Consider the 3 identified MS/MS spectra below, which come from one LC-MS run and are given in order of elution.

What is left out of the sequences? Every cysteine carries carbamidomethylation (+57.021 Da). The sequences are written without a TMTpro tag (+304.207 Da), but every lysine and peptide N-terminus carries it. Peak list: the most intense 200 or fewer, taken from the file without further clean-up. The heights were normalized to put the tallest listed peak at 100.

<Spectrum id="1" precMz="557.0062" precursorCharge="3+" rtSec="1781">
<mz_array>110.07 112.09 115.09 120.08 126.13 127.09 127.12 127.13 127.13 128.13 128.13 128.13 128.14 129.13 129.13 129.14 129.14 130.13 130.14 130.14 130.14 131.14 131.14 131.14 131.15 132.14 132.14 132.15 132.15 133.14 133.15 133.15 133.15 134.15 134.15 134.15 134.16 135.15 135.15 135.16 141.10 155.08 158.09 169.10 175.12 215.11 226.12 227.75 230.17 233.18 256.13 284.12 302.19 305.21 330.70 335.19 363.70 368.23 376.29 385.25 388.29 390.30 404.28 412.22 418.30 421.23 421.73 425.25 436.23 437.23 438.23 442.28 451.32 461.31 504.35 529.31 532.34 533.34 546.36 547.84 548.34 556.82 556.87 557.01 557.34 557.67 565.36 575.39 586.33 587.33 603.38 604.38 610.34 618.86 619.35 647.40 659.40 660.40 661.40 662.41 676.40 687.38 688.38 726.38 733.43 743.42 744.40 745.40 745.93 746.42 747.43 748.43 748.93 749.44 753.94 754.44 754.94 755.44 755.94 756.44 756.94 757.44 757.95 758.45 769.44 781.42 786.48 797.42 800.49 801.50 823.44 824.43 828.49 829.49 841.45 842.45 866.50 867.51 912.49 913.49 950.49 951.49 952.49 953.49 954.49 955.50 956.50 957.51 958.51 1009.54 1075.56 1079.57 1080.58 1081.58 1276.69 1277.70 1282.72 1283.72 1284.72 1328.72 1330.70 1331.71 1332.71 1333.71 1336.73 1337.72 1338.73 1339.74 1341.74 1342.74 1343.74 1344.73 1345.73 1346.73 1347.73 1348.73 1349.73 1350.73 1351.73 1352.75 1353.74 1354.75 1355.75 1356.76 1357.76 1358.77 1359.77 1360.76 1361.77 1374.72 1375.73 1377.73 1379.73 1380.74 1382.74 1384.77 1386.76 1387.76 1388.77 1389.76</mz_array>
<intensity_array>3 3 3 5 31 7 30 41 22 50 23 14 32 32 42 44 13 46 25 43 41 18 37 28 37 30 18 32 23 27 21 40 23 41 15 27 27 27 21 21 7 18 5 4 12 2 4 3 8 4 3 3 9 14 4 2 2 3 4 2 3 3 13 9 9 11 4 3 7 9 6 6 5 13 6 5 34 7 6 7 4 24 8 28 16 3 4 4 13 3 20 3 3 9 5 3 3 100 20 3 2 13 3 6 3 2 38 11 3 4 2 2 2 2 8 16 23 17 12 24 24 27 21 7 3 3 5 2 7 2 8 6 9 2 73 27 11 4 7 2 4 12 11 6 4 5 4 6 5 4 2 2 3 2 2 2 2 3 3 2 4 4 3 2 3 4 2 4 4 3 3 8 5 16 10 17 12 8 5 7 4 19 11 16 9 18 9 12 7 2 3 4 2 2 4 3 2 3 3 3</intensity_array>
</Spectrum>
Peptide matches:
1. LQTRPGFNK (90%)
What each peak is: 112.09 = imm(R-NH3) | 120.08 = imm(F) | 126.13 = tag reporter | 127.12 = tag reporter | 127.13 = tag reporter | 127.13 = tag reporter | 128.13 = tag reporter | 128.13 = tag reporter | 128.13 = tag reporter | 128.14 = tag reporter | 129.13 = tag reporter | 129.13 = tag reporter | 129.14 = tag reporter | 129.14 = tag reporter | 130.13 = tag reporter | 130.14 = tag reporter | 130.14 = tag reporter | 130.14 = tag reporter | 131.14 = tag reporter | 131.14 = tag reporter | 131.14 = tag reporter | 131.15 = tag reporter | 132.14 = tag reporter | 132.14 = tag reporter | 132.15 = tag reporter | 132.15 = tag reporter | 133.14 = tag reporter | 133.15 = tag reporter | 133.15 = tag reporter | 133.15 = tag reporter | 134.15 = tag reporter | 134.15 = tag reporter | 134.15 = tag reporter | 134.16 = tag reporter | 135.15 = tag reporter | 135.15 = tag reporter | 135.16 = tag reporter | 305.21 = whole tag | 390.30 = a1 | 418.30 = b1 | 451.32 = y1 | 546.36 = b2 | 557.01 = prec³⁺ | 557.34 = prec³⁺+i | 557.67 = prec³⁺+2i | 565.36 = y2 | 647.40 = b3 | 769.44 = y4 | 786.48 = b4-NH3 | 866.50 = y5 | 867.51 = y5+i

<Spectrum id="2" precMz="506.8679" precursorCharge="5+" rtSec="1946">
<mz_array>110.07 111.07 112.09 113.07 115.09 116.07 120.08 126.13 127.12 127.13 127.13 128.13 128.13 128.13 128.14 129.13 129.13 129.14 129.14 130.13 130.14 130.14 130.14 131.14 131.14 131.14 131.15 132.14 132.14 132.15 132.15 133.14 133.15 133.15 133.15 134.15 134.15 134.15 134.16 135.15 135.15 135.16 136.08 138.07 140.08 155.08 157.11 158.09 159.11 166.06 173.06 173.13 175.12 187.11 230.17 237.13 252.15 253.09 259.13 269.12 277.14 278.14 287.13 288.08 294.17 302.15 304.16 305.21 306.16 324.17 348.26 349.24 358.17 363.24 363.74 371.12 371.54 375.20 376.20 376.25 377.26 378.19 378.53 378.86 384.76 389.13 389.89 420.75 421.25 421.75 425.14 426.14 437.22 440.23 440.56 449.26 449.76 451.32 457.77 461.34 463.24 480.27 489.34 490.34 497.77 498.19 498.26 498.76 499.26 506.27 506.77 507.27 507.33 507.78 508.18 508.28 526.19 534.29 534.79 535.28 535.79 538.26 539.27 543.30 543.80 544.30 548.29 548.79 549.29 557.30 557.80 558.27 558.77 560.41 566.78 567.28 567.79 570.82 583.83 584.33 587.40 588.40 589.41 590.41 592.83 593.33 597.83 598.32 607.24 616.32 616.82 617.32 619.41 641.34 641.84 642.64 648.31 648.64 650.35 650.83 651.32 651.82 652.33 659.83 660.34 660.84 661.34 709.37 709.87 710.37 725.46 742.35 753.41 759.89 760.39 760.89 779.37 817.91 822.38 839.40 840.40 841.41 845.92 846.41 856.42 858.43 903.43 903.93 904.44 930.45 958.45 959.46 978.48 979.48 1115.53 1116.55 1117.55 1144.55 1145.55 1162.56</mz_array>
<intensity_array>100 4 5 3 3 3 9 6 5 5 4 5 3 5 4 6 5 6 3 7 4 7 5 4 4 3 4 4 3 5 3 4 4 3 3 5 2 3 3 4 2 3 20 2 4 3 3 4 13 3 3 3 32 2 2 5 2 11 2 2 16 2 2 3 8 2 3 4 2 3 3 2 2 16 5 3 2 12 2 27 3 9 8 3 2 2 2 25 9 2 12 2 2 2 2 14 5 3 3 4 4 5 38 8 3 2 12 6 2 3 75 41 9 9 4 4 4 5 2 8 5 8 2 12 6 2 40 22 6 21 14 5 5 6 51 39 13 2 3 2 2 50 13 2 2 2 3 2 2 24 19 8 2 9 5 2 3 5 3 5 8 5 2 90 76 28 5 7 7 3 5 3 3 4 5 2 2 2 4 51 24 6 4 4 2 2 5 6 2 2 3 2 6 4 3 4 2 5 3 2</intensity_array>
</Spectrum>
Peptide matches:
1. ALVHDGDTVSVHRPGFYAER (99%)
What each peak is: 110.07 = imm(H) | 111.07 = imm(H)+i | 112.09 = imm(R-NH3) | 120.08 = imm(F) | 126.13 = tag reporter | 127.12 = tag reporter | 127.13 = tag reporter | 127.13 = tag reporter | 128.13 = tag reporter | 128.13 = tag reporter | 128.13 = tag reporter | 128.14 = tag reporter | 129.13 = tag reporter | 129.13 = tag reporter | 129.14 = tag reporter | 129.14 = tag reporter | 130.13 = tag reporter | 130.14 = tag reporter | 130.14 = tag reporter | 130.14 = tag reporter | 131.14 = tag reporter | 131.14 = tag reporter | 131.14 = tag reporter | 131.15 = tag reporter | 132.14 = tag reporter | 132.14 = tag reporter | 132.15 = tag reporter | 132.15 = tag reporter | 133.14 = tag reporter | 133.15 = tag reporter | 133.15 = tag reporter | 133.15 = tag reporter | 134.15 = tag reporter | 134.15 = tag reporter | 134.15 = tag reporter | 134.16 = tag reporter | 135.15 = tag reporter | 135.15 = tag reporter | 135.16 = tag reporter | 136.08 = imm(Y) | 155.08 = int(PG) | 157.11 = y1-H2O | 158.09 = y1-NH3 | 159.11 = int(VS-CO) | 173.06 = int(DG) | 175.12 = y1 | 187.11 = int(VS) | 237.13 = int(VH) | 253.09 = int(HD) | 287.13 = y2-NH3 | 288.08 = int(DGD) | 294.17 = int(HR) | 302.15 = int(PGF) | 304.16 = y2 | 305.21 = whole tag | 306.16 = int(SVH-H2O) | 324.17 = int(SVH) | 348.26 = a1 | 358.17 = y3-NH3 | 363.24 = b4²⁺ | 363.74 = b4²⁺+i | 375.20 = y3 | 376.20 = y3+i | 376.25 = b1 | 377.26 = b1+i | 378.19 = y9³⁺ | 378.53 = y9³⁺+i | 378.86 = y9³⁺+2i | 389.13 = int(DGDT) | 420.75 = b5²⁺ | 421.25 = b5²⁺+i | 421.75 = b5²⁺+2i | 425.14 = int(HDGD) | 426.14 = int(HDGD)+i | 440.23 = y11³⁺ | 440.56 = y11³⁺+i | 449.26 = b6²⁺ | 449.76 = b6²⁺+i | 461.34 = a2 | 480.27 = int(SVHR) | 489.34 = b2 | 490.34 = b2+i | 497.77 = b7-H2O²⁺ | 498.26 = y8²⁺ | 498.76 = y8²⁺+i | 499.26 = y8²⁺+2i | 538.26 = y4 | 548.29 = b8-H2O²⁺ | 548.79 = b8-H2O²⁺+i | 549.29 = b8-H2O²⁺+2i | 557.30 = b8²⁺ | 557.80 = b8²⁺+i | 558.27 = y9-NH3²⁺ | 558.77 = y9-NH3²⁺+i | 560.41 = a3 | 566.78 = y9²⁺ | 567.28 = y9²⁺+i | 567.79 = y9²⁺+2i | 588.40 = b3 | 589.41 = b3+i | 590.41 = b3+2i | 597.83 = b9-H2O²⁺ | 598.32 = b9-H2O²⁺+i | 616.32 = y10²⁺ | 616.82 = y10²⁺+i | 617.32 = y10²⁺+2i | 641.34 = b10-H2O²⁺ | 641.84 = b10-H2O²⁺+i | 648.31 = y17³⁺ | 648.64 = y17³⁺+i | 650.35 = b10²⁺ | 650.83 = y11-H2O²⁺ | 651.32 = y11-NH3²⁺ | 651.82 = y11-NH3²⁺+i | 652.33 = y11-NH3²⁺+2i | 659.83 = y11²⁺ | 660.34 = y11²⁺+i | 660.84 = y11²⁺+2i | 661.34 = y11²⁺+3i | 709.37 = y12²⁺ | 709.87 = y12²⁺+i | 710.37 = y12²⁺+2i | 725.46 = b4 | 742.35 = y6 | 759.89 = y13²⁺ | 760.39 = y13²⁺+i | 760.89 = y13²⁺+2i | 822.38 = y7-NH3 | 839.40 = y7 | 840.40 = y7+i | 841.41 = y7+2i | 845.92 = y15²⁺ | 846.41 = y15²⁺+i | 903.43 = y16²⁺ | 903.93 = y16²⁺+i | 904.44 = y16²⁺+2i | 978.48 = y8-NH3 | 979.48 = y8-NH3+i | 1115.53 = y9-NH3

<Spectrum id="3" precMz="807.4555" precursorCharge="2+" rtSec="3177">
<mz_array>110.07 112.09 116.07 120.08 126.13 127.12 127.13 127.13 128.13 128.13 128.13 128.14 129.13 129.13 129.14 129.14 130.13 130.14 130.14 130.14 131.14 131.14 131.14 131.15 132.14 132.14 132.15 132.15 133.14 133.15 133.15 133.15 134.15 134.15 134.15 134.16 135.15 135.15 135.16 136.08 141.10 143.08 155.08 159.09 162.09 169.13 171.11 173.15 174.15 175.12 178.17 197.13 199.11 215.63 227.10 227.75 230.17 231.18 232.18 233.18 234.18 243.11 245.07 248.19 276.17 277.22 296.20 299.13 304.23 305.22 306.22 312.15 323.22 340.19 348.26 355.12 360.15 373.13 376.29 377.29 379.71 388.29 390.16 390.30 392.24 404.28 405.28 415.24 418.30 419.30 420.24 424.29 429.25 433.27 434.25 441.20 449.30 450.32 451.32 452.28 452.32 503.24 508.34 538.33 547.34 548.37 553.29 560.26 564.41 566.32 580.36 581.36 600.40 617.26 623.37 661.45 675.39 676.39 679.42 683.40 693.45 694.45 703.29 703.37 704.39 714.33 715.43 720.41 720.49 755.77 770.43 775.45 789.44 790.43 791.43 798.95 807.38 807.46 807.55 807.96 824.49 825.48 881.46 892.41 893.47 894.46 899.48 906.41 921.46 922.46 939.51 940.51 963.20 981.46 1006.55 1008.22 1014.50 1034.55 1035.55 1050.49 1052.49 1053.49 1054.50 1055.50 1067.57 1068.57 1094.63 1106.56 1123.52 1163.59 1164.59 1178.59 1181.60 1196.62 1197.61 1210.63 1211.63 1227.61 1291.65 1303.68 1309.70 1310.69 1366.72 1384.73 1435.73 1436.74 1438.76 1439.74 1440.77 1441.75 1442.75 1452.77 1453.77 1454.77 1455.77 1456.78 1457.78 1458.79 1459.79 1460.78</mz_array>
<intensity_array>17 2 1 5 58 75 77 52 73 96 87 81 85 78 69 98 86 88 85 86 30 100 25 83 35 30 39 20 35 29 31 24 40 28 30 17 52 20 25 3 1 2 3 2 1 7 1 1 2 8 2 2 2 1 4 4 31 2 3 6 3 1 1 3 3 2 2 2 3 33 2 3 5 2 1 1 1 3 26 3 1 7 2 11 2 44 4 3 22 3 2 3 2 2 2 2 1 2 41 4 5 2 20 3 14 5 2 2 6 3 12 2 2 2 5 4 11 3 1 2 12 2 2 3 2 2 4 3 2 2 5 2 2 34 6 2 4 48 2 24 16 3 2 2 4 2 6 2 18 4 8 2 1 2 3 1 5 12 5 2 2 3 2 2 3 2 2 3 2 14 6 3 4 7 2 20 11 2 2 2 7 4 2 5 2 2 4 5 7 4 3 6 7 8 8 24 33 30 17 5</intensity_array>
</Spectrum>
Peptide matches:
1. IEQDMLEK (99%)
What each peak is: 126.13 = tag reporter | 127.12 = tag reporter | 127.13 = tag reporter | 127.13 = tag reporter | 128.13 = tag reporter | 128.13 = tag reporter | 128.13 = tag reporter | 128.14 = tag reporter | 129.13 = tag reporter | 129.13 = tag reporter | 129.14 = tag reporter | 129.14 = tag reporter | 130.13 = tag reporter | 130.14 = tag reporter | 130.14 = tag reporter | 130.14 = tag reporter | 131.14 = tag reporter | 131.14 = tag reporter | 131.14 = tag reporter | 131.15 = tag reporter | 132.14 = tag reporter | 132.14 = tag reporter | 132.15 = tag reporter | 132.15 = tag reporter | 133.14 = tag reporter | 133.15 = tag reporter | 133.15 = tag reporter | 133.15 = tag reporter | 134.15 = tag reporter | 134.15 = tag reporter | 134.15 = tag reporter | 134.16 = tag reporter | 135.15 = tag reporter | 135.15 = tag reporter | 135.16 = tag reporter | 305.22 = whole tag | 306.22 = whole tag+i | 373.13 = int(EQD) | 390.30 = a1 | 418.30 = b1 | 419.30 = b1+i | 451.32 = y1 | 452.32 = y1+i | 547.34 = b2 | 580.36 = y2 | 581.36 = y2+i | 675.39 = b3 | 676.39 = b3+i | 693.45 = y3 | 694.45 = y3+i | 790.43 = b4 | 791.43 = b4+i | 798.95 = prec-NH3²⁺ | 807.46 = prec²⁺ | 807.96 = prec²⁺+i | 824.49 = y4 | 825.48 = y4+i | 893.47 = a5 | 921.46 = b5 | 922.46 = b5+i | 939.51 = y5 | 940.51 = y5+i | 1034.55 = b6 | 1035.55 = b6+i | 1067.57 = y6 | 1068.57 = y6+i | 1163.59 = b7 | 1164.59 = b7+i | 1178.59 = y7-H2O | 1196.62 = y7

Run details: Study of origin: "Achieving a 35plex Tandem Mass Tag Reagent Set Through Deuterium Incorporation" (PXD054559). Organism: Homo sapiens. Sample conditions: material: cells. The protease here was trypsin. Note that fragmentation was by HCD.